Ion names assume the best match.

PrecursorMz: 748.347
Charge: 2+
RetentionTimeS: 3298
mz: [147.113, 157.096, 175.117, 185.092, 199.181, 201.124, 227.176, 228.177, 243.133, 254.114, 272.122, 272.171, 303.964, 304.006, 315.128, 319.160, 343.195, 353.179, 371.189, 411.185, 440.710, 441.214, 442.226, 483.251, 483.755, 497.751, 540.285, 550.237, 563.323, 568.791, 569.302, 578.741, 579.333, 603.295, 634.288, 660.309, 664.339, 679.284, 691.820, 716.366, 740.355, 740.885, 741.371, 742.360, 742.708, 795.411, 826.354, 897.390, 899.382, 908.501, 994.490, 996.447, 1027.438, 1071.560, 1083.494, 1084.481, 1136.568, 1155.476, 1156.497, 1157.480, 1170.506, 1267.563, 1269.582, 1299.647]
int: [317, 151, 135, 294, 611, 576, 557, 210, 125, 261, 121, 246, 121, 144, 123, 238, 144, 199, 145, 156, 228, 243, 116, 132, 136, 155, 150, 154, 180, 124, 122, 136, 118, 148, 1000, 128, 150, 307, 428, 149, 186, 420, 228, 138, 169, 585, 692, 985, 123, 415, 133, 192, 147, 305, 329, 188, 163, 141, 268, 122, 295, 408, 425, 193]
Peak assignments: 175.117 y1 | 550.237 y4 | 679.284 y5 | 826.354 y6 | 897.390 y7 | 996.447 y8 | 1083.494 y9 | 1170.506 y10 | 1267.563 y11 | 634.288 y11++ | 201.124 a2 | 254.114 internal PSS-H2O | 272.122 internal PSS | 371.189 internal PSSV | 442.226 internal PSSVA
Best candidate: DIPSSVAFEC[Carbamidomethyl]SQR (very high)
Formula: C62H98N18O23S; Backbone bonds with an ion: 9 of 12; Species: Bos taurus; Neutral mass: 1494.679 Da

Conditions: This one is from Bos taurus. Experimental condition: material: testes parenchyma. The digest was prepared with trypsin. Spectra were recorded on Q Exactive using HCD fragmentation.